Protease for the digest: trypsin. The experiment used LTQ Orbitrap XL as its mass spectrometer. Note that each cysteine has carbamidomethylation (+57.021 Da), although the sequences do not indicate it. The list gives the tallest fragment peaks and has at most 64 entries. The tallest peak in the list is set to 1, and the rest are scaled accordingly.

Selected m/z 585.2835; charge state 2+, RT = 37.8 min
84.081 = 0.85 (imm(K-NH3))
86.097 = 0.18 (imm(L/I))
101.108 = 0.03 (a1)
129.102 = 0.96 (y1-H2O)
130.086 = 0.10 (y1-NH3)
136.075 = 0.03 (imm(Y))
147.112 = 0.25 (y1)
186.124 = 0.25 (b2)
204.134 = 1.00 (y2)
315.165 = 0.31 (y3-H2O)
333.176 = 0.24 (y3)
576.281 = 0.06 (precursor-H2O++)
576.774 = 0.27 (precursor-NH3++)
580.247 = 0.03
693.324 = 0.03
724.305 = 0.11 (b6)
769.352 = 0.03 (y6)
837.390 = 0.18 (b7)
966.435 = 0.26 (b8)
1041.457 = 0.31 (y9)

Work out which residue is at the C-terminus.
Lysine (K).

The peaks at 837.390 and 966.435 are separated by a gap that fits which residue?
Between the peaks lies a gap of 129.045, matching glutamate (E), for which the residue mass is 129.043.

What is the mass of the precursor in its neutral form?
(m/z − 1.00728) × 2 = 1168.552 Da.

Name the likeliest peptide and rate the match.
KGSQCYIEGK, probability 99%

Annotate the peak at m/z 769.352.
For m/z 769.352, the assignment is y6: the last 6 residues (CYIEGK), charge 1+.

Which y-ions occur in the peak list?
y1, y2, y3, y6 and y9.

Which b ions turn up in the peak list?
b2, b6, b7 and b8.

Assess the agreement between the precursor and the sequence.
Against the calculated m/z of 585.2846, the error is -1.9 ppm.